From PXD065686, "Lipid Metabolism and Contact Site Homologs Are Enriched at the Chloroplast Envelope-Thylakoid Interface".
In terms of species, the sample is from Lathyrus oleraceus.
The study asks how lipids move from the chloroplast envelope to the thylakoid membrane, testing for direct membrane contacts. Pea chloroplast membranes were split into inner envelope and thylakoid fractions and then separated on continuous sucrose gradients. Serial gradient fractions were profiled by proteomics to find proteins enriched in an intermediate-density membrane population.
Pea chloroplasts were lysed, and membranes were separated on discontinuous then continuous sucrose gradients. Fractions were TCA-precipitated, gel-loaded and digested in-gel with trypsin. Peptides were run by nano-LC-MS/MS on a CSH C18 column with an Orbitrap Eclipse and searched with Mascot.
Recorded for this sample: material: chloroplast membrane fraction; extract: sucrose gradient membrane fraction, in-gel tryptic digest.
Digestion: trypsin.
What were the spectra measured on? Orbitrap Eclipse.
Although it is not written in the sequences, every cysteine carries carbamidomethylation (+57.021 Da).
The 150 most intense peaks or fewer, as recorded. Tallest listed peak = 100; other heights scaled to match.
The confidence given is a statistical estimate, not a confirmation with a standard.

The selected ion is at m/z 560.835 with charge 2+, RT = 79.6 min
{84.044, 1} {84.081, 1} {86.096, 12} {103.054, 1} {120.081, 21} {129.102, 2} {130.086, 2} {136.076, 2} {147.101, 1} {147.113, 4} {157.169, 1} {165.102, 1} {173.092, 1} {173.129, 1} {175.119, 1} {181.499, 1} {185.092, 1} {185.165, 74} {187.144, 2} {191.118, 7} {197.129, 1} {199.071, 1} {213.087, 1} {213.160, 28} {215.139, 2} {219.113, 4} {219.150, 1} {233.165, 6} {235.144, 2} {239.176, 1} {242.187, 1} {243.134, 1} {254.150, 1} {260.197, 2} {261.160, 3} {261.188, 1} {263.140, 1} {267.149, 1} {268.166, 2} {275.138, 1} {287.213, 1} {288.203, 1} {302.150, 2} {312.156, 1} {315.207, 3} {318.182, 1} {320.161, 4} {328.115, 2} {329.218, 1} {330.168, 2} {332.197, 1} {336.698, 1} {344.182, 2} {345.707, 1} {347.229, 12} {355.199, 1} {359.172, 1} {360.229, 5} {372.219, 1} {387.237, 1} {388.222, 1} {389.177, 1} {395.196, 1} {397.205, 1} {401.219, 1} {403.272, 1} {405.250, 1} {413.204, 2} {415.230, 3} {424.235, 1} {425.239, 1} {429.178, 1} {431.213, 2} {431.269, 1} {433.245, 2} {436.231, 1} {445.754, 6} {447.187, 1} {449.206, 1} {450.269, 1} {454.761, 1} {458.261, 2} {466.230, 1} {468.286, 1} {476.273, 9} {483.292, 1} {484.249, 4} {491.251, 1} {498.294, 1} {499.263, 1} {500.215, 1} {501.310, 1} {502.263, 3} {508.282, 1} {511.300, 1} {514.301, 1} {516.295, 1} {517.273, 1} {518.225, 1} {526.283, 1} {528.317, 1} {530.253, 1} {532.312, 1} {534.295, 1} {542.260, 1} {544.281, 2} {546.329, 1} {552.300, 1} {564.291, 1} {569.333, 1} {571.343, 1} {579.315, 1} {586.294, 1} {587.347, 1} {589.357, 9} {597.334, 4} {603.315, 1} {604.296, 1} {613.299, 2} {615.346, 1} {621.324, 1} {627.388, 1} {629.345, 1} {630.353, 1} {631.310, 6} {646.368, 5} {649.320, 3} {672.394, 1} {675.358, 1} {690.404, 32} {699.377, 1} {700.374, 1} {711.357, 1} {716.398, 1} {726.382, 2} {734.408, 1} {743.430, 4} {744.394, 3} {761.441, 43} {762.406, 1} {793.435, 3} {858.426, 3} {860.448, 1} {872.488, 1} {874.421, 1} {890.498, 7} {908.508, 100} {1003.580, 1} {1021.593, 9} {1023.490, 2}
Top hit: VLFATLESIK
Match confidence: 0.99
Modifications: none
Monoisotopic mass: 1119.6540 Da
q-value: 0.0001
Source protein: AT1G65230-like protein (KIW84_033412, A0A9D4XWK2)
Position in protein: 262-271
Species: Pisum sativum
Order not fixed by the main ion series: none
Peak assignments: 908.508 = y8; 185.165 = a2; 761.441 = y7; 690.404 = y6; 213.160 = b2; 120.081 = Imm-F; 347.229 = y3; 86.096 = Imm-L/I; 476.273 = y4; 1021.593 = y9; 589.357 = y5; 890.498 = y8-H2O; 191.118 = internal FA-CO; 233.165 = internal LF-CO; 445.754 = y8-H2O++; 360.229 = b3; 219.113 = internal FA; 743.430 = y7-H2O; 147.113 = y1; 320.161 = internal FAT; 261.160 = internal LF; 302.150 = internal FAT-H2O; 260.197 = y2; 458.261 = y4-H2O; 215.139 = internal TL; 344.182 = internal TLE; 431.213 = internal TLES; 187.144 = internal TL-CO; 433.245 = internal LFAT; 130.086 = y1-NH3; 129.102 = y1-H2O; 330.168 = internal LES; 312.156 = internal LES-H2O; 243.134 = internal LE; 672.394 = y6-H2O; 332.197 = internal LFA; 372.219 = y7-H2O++; 454.761 = y8++; 84.081 = Imm-K-NH3; 514.301 = b5-H2O; 336.698 = y6-H2O++; 431.269 = b4; 173.092 = internal AT; 571.343 = y5-H2O; 1003.580 = y9-H2O; 329.218 = y3-H2O; 403.272 = a4; 345.707 = y6++; 197.129 = internal TL-H2O; 627.388 = b6-H2O; 511.300 = y9++; 84.044 = Imm-E-H2O; 532.312 = b5; 242.187 = y2-H2O